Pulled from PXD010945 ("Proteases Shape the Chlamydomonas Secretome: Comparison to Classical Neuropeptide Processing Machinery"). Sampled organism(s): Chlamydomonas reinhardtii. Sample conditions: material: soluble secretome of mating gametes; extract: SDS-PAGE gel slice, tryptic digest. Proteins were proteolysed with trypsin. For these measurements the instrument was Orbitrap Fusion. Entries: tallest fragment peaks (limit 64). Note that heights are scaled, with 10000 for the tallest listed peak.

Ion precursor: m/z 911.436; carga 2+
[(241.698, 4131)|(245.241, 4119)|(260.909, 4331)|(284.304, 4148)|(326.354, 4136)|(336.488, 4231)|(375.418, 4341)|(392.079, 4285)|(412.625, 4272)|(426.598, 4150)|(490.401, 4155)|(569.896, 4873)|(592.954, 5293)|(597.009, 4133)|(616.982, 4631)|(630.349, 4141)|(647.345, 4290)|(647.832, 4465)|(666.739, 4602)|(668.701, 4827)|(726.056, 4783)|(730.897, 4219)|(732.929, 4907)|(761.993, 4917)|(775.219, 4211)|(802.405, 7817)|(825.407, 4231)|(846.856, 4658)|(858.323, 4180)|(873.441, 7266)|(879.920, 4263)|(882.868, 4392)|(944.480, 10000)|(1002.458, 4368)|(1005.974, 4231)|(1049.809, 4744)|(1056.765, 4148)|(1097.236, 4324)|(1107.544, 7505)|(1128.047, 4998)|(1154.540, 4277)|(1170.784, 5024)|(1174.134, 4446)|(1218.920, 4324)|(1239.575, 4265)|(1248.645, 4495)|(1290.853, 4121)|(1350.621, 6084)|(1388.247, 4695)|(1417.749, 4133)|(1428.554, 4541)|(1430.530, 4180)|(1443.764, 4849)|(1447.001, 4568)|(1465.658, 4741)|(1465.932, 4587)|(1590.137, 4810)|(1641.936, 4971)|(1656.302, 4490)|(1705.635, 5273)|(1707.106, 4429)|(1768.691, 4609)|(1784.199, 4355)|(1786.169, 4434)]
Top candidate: AATIDQDYAAAQAEVER
Posterior probability: 0.90
Modified residues: none
Elemental formula: C76H120N22O30
Theoretical neutral mass: 1820.8541 Da
Share of listed intensity explained: 16%
Cleavages seen: 6 of 16
From protein: Glucosidase 2 subunit beta (CHLRE_17g725350v5, A0A2K3CQK9)
Observed mass: 1820.857 Da
Order taken from the database: A1-I4, Q6-D7, A11-R17
Labelled peaks: 802.405 y7 | 873.441 y8 | 944.480 y9 | 1002.458 b10-H2O | 1107.544 y10 | 1350.621 y12 | 1465.658 y13